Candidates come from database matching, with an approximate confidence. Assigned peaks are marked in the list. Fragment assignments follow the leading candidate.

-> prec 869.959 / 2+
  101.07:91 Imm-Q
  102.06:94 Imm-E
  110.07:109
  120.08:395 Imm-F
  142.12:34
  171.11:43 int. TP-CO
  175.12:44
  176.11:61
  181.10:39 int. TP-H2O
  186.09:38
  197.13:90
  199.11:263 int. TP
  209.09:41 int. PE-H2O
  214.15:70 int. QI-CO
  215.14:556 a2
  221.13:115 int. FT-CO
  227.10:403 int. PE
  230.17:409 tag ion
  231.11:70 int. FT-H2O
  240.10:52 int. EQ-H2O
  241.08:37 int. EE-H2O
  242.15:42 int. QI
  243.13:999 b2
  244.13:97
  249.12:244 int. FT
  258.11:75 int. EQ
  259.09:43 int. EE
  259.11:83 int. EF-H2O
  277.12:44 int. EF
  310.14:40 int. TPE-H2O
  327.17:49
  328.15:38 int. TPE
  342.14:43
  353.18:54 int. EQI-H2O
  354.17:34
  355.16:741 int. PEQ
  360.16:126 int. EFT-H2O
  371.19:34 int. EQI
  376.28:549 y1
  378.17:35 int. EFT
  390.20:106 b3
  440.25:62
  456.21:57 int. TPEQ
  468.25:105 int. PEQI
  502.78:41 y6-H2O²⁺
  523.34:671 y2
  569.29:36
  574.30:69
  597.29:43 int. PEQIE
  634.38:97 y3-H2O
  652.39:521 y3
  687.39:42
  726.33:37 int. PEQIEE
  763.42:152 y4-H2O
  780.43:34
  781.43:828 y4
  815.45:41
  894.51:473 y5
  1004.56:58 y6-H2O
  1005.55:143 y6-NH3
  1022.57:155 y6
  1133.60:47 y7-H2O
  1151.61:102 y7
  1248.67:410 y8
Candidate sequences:
1. IEFTPEQIEEFK(tmt) 0.99
Formula: C78[13C]4H124N15[15N]O25; Theoretical neutral mass: 1737.9028 Da; Protein match: Myosin light chain 3 (Myl3, P09542); Location: 53-64; Neutral mass: 1737.903 Da; Stretches of unproven order: I1-E2

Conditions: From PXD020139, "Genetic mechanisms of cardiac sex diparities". The sample analysed here came from Mus musculus. Recorded for this sample: material: heart; mixed conditions: sexes and strains or genotypes in one TMT set; fraction: 3. Protease for the digest: trypsin. These are HCD spectra acquired on Q Exactive HF.